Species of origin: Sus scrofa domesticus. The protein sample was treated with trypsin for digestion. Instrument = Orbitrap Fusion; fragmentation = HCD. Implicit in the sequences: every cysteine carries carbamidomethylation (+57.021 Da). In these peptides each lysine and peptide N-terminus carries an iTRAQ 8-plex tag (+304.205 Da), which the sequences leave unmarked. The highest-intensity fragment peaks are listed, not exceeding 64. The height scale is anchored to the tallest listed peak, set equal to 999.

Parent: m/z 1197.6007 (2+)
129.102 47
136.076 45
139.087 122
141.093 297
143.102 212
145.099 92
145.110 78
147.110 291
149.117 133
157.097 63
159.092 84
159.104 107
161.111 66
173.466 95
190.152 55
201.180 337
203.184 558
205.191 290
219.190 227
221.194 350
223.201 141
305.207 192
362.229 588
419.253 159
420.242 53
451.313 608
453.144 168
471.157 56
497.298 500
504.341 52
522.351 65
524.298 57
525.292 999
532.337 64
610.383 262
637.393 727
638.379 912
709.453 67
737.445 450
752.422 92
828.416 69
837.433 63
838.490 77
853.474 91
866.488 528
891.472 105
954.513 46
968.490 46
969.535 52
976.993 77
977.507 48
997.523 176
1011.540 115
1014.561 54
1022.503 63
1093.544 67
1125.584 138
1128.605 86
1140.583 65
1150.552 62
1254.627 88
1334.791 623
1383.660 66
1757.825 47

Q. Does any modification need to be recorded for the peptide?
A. The answer is no.

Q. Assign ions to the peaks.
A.
y1 +K	451.313
y2 +W	637.393
y3 +D	752.422
y4 +T	853.474
y5 +T	954.513
y6 +G	1011.540
y7 +E	1140.583
b1 +G	362.229
b2 +Y	525.292
b3 +I	638.379
b4 +V	737.445
b5 +E	866.488
b6 +M	997.523
b7 +Q	1125.584
b8 +E	1254.627
b9 +E	1383.660
b13	1757.825
a2	497.298
a3	610.383
a4	709.453
a5	838.490
a6	969.535
Y immonium	136.076
W immonium	159.092

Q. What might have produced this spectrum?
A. GYIVEMQEEGTTDWK, secure